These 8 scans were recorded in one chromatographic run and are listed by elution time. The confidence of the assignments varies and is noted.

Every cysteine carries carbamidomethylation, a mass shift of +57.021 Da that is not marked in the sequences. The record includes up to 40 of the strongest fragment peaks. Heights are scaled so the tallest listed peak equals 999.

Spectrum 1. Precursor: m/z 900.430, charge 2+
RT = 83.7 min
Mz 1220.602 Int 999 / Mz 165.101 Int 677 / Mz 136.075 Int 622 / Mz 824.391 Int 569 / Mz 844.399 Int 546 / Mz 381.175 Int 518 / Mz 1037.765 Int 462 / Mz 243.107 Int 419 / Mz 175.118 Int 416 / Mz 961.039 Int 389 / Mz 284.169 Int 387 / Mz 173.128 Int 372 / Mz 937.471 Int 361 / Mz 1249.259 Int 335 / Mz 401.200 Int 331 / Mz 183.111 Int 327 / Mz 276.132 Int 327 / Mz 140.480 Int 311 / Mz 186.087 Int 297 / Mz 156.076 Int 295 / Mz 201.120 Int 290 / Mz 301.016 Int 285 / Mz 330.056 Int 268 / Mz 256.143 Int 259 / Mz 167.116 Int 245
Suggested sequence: no reliable match

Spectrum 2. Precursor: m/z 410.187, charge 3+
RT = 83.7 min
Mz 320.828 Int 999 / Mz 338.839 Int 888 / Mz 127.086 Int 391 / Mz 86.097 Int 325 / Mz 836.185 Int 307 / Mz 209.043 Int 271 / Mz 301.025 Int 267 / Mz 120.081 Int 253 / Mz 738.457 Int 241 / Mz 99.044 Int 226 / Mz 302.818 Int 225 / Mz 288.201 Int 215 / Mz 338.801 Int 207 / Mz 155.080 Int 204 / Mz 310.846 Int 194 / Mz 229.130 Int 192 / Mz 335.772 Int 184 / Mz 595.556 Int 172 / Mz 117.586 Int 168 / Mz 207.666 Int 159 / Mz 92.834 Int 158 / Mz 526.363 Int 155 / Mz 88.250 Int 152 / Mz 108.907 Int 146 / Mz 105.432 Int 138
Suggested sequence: no confident match

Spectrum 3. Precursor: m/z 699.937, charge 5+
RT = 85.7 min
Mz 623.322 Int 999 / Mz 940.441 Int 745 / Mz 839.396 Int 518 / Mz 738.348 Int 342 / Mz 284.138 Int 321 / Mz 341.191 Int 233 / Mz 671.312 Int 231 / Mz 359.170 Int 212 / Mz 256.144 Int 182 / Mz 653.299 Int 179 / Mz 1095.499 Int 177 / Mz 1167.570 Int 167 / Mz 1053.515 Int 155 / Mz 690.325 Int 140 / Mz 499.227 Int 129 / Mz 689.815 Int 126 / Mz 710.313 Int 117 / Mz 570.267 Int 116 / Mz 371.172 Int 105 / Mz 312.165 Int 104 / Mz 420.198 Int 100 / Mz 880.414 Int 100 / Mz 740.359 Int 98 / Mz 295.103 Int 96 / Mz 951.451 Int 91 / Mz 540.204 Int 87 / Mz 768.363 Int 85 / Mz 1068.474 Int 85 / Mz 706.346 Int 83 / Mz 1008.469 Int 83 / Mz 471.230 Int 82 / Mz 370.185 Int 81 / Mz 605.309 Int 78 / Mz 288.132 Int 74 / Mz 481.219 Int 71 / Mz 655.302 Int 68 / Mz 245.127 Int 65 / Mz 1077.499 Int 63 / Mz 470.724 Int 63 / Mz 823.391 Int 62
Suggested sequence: none found

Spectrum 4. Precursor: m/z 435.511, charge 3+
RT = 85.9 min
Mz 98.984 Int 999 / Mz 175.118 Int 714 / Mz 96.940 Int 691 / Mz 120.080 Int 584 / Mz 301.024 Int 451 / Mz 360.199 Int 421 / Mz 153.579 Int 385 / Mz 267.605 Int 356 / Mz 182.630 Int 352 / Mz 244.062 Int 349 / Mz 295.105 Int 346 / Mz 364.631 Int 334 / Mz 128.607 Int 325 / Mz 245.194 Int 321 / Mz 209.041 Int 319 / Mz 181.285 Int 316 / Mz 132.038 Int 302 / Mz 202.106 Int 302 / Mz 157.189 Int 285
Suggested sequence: no peptide assigned

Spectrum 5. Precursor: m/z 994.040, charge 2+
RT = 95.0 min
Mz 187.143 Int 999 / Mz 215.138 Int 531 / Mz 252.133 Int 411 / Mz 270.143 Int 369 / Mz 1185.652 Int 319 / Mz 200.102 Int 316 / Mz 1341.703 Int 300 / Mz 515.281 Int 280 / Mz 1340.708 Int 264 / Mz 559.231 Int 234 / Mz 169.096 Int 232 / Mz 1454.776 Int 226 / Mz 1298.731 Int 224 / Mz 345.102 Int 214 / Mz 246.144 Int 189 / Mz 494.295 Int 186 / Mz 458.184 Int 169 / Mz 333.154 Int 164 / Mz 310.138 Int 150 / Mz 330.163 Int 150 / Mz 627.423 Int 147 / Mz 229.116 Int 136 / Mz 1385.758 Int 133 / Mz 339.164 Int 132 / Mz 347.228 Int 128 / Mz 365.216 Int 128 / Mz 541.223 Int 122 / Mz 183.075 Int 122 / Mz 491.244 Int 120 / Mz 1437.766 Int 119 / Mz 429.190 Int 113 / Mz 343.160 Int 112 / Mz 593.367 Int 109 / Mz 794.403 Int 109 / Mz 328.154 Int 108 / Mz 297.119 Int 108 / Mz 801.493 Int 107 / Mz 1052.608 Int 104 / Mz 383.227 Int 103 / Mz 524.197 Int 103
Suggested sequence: no confident match

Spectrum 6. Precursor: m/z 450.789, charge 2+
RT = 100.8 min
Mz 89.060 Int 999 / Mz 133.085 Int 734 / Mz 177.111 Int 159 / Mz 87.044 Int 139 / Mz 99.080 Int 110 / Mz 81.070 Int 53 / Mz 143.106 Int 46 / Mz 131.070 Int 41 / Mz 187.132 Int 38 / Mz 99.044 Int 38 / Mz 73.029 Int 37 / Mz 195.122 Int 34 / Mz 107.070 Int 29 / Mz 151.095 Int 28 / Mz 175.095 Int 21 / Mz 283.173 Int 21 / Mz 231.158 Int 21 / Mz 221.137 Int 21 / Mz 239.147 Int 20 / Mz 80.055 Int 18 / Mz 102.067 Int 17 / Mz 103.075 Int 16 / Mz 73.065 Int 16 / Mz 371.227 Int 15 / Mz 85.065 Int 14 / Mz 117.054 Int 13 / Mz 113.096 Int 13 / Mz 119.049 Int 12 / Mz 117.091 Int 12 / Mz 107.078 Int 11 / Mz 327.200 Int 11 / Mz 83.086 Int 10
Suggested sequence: TVVARARK [0.30]
Assigned peaks:
Mz 89.060 Int 999 <?> / Mz 133.085 Int 734 <?> / Mz 177.111 Int 159 <?> / Mz 87.044 Int 139 <?> / Mz 99.080 Int 110 <?> / Mz 81.070 Int 53 <?> / Mz 143.106 Int 46 <?> / Mz 131.070 Int 41 <?> / Mz 187.132 Int 38 <?> / Mz 99.044 Int 38 <?> / Mz 73.029 Int 37 <?> / Mz 195.122 Int 34 <?> / Mz 107.070 Int 29 <?> / Mz 151.095 Int 28 <?> / Mz 175.095 Int 21 <?> / Mz 283.173 Int 21 <?> / Mz 231.158 Int 21 <?> / Mz 221.137 Int 21 <?> / Mz 239.147 Int 20 <?> / Mz 80.055 Int 18 <?> / Mz 102.067 Int 17 <?> / Mz 103.075 Int 16 <?> / Mz 73.065 Int 16 <?> / Mz 371.227 Int 15 <b4> / Mz 85.065 Int 14 <?> / Mz 117.054 Int 13 <?> / Mz 113.096 Int 13 <?> / Mz 119.049 Int 12 <?> / Mz 117.091 Int 12 <?> / Mz 107.078 Int 11 <?> / Mz 327.200 Int 11 <?> / Mz 83.086 Int 10 <?>

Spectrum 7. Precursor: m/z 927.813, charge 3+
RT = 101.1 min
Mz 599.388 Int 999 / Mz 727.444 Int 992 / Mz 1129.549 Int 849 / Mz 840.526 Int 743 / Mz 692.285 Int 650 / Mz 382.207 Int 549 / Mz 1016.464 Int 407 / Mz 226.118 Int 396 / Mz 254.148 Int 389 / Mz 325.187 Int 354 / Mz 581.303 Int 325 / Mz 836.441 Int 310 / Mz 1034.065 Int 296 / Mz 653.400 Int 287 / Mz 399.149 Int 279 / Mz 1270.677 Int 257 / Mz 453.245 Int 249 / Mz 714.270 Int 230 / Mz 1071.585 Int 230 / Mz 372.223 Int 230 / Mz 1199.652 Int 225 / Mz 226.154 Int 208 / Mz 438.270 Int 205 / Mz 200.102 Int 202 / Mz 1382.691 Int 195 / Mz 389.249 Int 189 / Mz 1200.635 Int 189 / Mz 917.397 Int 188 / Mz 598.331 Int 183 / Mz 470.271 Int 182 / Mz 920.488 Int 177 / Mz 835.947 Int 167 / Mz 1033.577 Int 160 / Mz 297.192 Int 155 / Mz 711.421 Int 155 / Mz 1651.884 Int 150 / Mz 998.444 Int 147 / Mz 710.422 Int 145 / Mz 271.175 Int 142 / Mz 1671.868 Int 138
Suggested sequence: no reliable match

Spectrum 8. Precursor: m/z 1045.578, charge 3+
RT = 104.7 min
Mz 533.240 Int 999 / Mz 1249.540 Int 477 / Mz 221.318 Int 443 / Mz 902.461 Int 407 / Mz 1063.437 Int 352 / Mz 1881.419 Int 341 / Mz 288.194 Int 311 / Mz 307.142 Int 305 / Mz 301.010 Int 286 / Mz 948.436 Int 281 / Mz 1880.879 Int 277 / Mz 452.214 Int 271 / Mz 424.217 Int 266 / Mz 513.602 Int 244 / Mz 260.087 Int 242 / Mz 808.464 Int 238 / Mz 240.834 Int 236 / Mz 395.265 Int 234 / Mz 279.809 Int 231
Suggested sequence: unknown

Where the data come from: Organism of origin: Nitrospira moscoviensis. Recorded for this sample: run type: fraction series; strain: M-1; genome: NZ_CP011801.1; material: cells; medium: NOB mineral salts medium with nitrite; setting: membrane bioreactor, steady state; extract: soluble protein fraction, high pH reversed-phase fractionated; fraction: high pH fraction 7. Proteins were digested with trypsin. Instrument | Q Exactive.